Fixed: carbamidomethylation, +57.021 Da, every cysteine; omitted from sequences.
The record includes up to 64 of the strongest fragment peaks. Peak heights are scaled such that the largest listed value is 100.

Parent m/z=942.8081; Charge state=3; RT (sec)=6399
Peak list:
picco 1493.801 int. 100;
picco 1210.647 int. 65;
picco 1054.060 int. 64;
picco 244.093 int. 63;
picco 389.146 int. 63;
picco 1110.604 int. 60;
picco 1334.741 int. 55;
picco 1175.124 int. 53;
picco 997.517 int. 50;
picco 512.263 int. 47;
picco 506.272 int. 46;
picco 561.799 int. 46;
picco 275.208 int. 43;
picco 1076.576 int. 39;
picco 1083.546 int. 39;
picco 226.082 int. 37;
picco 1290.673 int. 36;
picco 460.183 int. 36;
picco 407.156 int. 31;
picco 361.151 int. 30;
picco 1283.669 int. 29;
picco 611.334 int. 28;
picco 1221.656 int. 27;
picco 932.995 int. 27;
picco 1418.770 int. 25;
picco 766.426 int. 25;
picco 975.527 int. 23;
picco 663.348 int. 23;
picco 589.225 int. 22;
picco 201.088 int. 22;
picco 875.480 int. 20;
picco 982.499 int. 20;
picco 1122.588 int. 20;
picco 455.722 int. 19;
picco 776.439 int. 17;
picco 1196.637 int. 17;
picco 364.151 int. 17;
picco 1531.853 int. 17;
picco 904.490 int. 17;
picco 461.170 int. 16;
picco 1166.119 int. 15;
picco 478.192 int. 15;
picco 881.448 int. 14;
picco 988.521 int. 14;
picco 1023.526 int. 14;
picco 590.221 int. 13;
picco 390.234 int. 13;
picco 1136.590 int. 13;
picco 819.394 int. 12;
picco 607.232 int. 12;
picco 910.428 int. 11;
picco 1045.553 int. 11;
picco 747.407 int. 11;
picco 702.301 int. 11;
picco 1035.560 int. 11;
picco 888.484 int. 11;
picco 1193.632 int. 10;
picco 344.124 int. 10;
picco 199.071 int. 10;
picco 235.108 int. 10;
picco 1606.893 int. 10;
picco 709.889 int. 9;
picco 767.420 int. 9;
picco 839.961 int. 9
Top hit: ENYAELLEDAFLKN[Deamidated]VTAQICIDKK (confidence 99%)
Elemental formula: C125H200N30O42S | Monoisotopic mass: 2825.4157 Da | Share of listed intensity explained: 62% | Taxon: Homo sapiens | Stretches of unproven order: E1-N2, N14-V15, C20-I21
Labelled peaks: {"int(AE)": 201.088, "b2-H2O+": 226.082, "int(YA)": 235.108, "b2+": 244.093, "y2+": 275.208, "int(YAE)": 364.151, "b3-H2O+": 389.146, "y3+": 390.234, "b3+": 407.156, "b4-H2O+": 460.183, "b4-NH3+": 461.170, "b4+": 478.192, "b5-H2O+": 589.225, "b5+": 607.232, "y5+": 663.348, "b6-H2O+": 702.301, "y12++": 709.889, "y13++": 766.426, "y6+": 776.439, "y14++": 839.961, "y15++": 875.480, "y7+": 904.490, "y16++": 932.995, "y8+": 975.527, "y17-H2O++": 988.521, "y17++": 997.517, "y18-NH3++": 1045.553, "y18++": 1054.060, "y9+": 1076.576, "y19++": 1110.604, "y20-H2O++": 1166.119, "y20++": 1175.124, "y21++": 1210.647, "y22-NH3++": 1283.669, "y11+": 1290.673, "y12+": 1418.770, "y13+": 1531.853}

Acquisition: The sample was obtained from Homo sapiens. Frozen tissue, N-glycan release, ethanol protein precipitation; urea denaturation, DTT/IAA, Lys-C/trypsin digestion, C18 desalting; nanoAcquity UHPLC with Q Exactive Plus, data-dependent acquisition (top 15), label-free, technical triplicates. Digest: trypsin. Fragmentation was done with HCD.